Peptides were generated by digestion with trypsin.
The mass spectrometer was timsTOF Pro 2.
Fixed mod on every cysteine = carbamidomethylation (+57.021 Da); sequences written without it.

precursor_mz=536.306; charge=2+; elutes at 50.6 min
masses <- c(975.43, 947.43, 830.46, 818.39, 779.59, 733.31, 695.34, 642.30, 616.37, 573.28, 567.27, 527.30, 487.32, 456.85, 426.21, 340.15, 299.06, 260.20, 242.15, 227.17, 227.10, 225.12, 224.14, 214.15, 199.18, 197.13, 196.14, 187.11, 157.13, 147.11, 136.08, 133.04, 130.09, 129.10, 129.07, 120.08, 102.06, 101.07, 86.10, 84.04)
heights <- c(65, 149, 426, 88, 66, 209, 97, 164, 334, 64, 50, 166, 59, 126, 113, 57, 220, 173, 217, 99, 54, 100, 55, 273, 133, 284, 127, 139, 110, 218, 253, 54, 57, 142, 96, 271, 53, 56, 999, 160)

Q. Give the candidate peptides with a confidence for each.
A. QIDVEQVLK - very high, 99%

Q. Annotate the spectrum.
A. 84.04 is immonium E-H2O, 86.10 is immonium L/I, 101.07 is a1, 102.06 is immonium E, 129.10 is y1-H2O, 130.09 is y1-NH3, 147.11 is y1, 214.15 is a2, 224.14 is b2-H2O, 225.12 is b2-NH3, 242.15 is b2, 260.20 is y2, 340.15 is b3-NH3, 487.32 is y4, 527.30 is precursor-H2O++, 567.27 is b5-H2O, 616.37 is y5, 695.34 is b6-H2O, 830.46 is y7

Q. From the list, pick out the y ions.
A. y1, y2, y4, y5 and y7.